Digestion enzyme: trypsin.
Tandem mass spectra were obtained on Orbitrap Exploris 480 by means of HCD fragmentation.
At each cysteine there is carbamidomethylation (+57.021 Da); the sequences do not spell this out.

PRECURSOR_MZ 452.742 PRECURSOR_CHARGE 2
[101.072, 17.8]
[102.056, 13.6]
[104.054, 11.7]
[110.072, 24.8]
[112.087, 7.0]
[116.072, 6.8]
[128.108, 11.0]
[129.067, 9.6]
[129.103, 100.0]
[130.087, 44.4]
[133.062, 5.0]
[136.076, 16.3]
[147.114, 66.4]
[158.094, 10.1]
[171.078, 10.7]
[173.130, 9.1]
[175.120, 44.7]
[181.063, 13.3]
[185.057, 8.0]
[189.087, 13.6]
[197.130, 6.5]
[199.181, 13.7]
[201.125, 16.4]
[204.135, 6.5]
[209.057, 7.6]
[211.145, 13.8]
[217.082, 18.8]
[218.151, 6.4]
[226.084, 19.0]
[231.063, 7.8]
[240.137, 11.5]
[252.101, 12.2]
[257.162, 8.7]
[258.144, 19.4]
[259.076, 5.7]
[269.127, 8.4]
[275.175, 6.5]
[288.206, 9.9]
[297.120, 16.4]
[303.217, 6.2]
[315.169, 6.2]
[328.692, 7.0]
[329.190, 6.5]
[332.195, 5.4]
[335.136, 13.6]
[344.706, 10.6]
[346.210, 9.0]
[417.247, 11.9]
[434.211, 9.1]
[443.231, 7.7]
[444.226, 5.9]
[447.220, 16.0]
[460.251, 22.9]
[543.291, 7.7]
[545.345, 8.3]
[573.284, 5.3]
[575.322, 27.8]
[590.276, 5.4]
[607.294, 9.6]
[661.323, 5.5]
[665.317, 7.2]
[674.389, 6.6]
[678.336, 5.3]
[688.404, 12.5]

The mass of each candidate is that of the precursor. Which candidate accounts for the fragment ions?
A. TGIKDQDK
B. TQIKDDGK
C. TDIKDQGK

C
The b and y ions that match come to 2 for A, 2 for B and 9 for C.

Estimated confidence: 99%
Peak identities: y1 (147.114) | y2 (204.135) | y3 (332.195) | y4 (447.220) | y5 (575.322) | y6 (688.404) | y6++ (344.706) | b2 (217.082) | b5 (573.284) | y1-H2O (129.103) | y1-NH3 (130.087) | y3-NH3 (315.169) | a2 (189.087) | parent-NH3++ (444.226) | immonium Q (101.072)